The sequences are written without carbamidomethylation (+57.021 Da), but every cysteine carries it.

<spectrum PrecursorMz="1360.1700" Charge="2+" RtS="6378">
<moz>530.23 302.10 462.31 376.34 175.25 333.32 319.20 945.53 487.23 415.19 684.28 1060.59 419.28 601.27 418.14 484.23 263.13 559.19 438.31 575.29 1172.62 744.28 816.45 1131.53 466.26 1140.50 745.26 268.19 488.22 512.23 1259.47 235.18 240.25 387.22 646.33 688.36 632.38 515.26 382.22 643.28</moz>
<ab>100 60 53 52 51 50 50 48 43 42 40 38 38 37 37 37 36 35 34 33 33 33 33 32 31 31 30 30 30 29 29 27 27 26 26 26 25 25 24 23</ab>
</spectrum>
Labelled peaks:
b5 530.23
y4 462.31
b3 376.34
y1 175.25
y3 333.32
y8 945.53
y9 1060.59
b2 263.13
y5 575.29
y23++ 1172.62
y7 816.45
y10 1131.53
b5-H2O 512.23
y11 1259.47
a2 235.18
y6 688.36
Potential peptides:
1) DFLPGM(ox)LDATAGGVVQADEQLLESAR	0.98
Chemical formula: C116H187N31O42S | Calculated mass: 2718.3171 Da | Intensity explained: 45% | Bond coverage: 13 of 25 | Neutral mass: 2718.325 Da

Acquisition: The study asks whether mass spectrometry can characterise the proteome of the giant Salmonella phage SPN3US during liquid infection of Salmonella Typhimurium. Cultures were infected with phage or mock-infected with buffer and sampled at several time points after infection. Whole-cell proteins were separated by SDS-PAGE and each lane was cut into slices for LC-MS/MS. The sample: organism: Salmonella enterica serovar Typhimurium; material: cells; medium: M9CA medium with glucose. Proteins were proteolysed with trypsin. MS/MS acquired on Orbitrap Fusion Lumos. Expect fragment mass errors of up to 0.5 m/z.